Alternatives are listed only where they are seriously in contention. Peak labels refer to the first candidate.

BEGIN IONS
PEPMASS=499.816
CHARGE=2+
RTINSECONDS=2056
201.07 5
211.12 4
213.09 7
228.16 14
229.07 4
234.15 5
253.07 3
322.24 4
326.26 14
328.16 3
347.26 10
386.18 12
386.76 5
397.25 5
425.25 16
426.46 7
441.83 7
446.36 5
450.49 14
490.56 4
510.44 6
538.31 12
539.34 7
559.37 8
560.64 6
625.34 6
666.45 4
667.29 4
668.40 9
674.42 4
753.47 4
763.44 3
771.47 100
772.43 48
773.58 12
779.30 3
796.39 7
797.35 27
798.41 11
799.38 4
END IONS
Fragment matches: 771.47 y7, 772.43 y7 M+1, 228.16 b2, 450.49 y8++, 386.18 y7++, 347.26 y3, 559.37 y5, 446.36 y4, 234.15 y2, 674.42 y6, 753.47 y7-H2O, 211.12 b2-NH3
ID: VKPDIVLSK (confident, 99%)
Mods: none; Measured neutral mass: 997.617 Da; Stretches of unproven order: S8-K9

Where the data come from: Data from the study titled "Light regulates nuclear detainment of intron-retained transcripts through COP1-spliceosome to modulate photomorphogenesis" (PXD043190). Source species: Arabidopsis thaliana. Recorded for this sample: genotype: DCS6 overexpression (YFP tag); treatment: immunoprecipitation bait DCS6 (YFP tag). Proteins were subjected to digestion with trypsin. Recorded with HCD fragmentation (instrument: Orbitrap Fusion). MS2 resolution: low (0.5 m/z tolerance).